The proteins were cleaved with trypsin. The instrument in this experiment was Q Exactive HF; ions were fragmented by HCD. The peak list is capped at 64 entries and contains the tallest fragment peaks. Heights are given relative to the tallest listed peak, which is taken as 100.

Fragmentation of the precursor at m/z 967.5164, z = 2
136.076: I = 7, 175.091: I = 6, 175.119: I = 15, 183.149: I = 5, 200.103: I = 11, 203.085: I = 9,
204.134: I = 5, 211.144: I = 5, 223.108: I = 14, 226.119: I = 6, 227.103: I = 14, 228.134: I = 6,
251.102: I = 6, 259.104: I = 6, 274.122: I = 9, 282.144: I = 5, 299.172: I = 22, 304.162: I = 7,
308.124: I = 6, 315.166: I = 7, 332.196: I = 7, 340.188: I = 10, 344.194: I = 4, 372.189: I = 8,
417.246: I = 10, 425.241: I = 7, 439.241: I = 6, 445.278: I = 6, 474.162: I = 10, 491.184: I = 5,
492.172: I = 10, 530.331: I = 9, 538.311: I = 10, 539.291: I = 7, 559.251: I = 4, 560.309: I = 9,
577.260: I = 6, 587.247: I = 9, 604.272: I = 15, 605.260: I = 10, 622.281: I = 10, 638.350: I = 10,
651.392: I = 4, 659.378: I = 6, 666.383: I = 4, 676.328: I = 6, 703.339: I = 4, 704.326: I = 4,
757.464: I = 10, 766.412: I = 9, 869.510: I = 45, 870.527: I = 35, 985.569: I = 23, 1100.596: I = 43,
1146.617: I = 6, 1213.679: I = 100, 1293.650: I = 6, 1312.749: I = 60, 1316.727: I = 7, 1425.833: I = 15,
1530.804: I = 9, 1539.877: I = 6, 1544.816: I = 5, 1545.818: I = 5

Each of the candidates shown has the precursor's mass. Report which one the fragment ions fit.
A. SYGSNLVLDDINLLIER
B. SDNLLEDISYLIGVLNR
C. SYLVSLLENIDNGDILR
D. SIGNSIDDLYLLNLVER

SYGSNLVLDDINLLIER, listed as A.

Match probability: 0.99
Fragment matches:
- 136.076: imm Y
- 175.119: y1+
- 223.108: a2+
- 228.134: int NL
- 251.102: b2+
- 259.104: int GSN
- 304.162: y2+
- 308.124: b3+
- 315.166: int SNL
- 372.189: int GSNL
- 417.246: y3+
- 491.184: b5-H2O+
- 492.172: b5-NH3+
- 530.331: y4+
- 604.272: b6-H2O+
- 605.260: b6-NH3+
- 622.281: b6+
- 703.339: b7-H2O+
- 704.326: b7-NH3+
- 757.464: y6+
- 985.569: y8+
- 1100.596: y9+
- 1213.679: y10+
- 1312.749: y11+
- 1425.833: y12+
- 1539.877: y13+